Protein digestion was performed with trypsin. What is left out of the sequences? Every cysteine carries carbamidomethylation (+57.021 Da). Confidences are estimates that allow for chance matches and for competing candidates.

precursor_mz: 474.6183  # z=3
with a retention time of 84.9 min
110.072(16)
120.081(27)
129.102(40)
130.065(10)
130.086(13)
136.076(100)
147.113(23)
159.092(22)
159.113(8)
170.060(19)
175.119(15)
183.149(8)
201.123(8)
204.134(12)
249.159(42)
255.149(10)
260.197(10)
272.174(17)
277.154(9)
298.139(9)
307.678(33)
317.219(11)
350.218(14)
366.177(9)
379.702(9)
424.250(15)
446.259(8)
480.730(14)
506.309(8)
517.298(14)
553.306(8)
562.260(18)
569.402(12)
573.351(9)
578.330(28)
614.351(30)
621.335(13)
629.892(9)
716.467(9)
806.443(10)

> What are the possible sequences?
  YLETAKFPIVLK - 99%

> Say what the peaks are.
120.081: immonium F
129.102: y1-H2O
130.086: y1-NH3
136.076: immonium Y
147.113: y1
249.159: a2
260.197: y2
277.154: b2
569.402: y5
573.351: y10²⁺
629.892: y11²⁺
716.467: y6
Probable second peptide in the scan: VIHIDIDPAEIGK [z=3] - y2 204.134, y3 317.219, b3 350.218, y4 446.259, y5 517.298, b5 578.330, y6 614.351, b7 806.443